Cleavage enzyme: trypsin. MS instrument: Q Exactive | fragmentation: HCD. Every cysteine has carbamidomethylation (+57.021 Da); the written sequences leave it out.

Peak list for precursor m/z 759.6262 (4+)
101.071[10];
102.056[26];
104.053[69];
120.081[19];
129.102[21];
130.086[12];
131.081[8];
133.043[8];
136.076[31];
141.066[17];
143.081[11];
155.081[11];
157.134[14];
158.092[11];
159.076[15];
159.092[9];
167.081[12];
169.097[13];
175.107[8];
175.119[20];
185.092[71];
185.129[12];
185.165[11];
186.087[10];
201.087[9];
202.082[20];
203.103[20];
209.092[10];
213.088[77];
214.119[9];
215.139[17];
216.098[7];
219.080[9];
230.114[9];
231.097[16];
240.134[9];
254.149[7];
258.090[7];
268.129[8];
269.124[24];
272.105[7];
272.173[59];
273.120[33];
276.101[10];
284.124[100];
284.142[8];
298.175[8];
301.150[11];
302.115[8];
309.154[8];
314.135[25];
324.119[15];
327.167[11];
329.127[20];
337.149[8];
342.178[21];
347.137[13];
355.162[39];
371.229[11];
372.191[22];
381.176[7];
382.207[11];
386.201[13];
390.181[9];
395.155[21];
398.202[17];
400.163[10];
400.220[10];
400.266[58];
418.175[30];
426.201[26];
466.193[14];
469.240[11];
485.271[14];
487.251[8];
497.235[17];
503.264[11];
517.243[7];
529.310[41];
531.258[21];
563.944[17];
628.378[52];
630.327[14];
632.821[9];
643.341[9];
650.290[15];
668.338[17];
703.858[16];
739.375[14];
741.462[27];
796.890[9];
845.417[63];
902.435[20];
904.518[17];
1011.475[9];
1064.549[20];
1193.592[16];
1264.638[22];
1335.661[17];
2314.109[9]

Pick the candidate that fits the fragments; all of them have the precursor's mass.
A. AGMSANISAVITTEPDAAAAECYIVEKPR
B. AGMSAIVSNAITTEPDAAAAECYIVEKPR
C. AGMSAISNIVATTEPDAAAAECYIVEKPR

Best fit: B
Matched fragment ions of the b and y series: 22 for A, 24 for B and 22 for C.

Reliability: 0.99
Identified fragments: 284.124 [internal-PDA], 104.053 [immonium M], 845.417 [y(15)^2], 272.173 [y(2)], 400.266 [y(3)], 628.378 [y(5)], 529.310 [y(4)], 355.162 [internal-PDAA], 273.120 [internal-SNA], 136.076 [immonium Y], 418.175 [b(5)], 741.462 [y(6)], 102.056 [immonium E], 1264.638 [y(10)], 531.258 [b(6)], 175.119 [y(1)], 902.435 [b(10)], 329.127 [b(4)-H2O], 1064.549 [y(8)], 497.235 [internal-PDAAAA], 668.338 [y(11)^2], 904.518 [y(7)], 1335.661 [y(11)], 563.944 [y(15)^3], 1193.592 [y(9)], 703.858 [y(12)^2], 739.375 [y(13)^2], 630.327 [b(7)], 347.137 [b(4)], 386.201 [internal-SNAI], 301.150 [internal-VSN], 158.092 [y(1)-NH3], 503.264 [a(6)], 371.229 [y(6)^2], 400.163 [b(5)-H2O], 400.220 [internal-NAIT], 276.101 [internal-GMS], 101.071 [a(2)], 632.821 [y(10)^2], 796.890 [y(14)^2], 390.181 [a(5)], 214.119 [internal-AAA], 133.043 [immonium C(cam)], 258.090 [internal-GMS-H2O]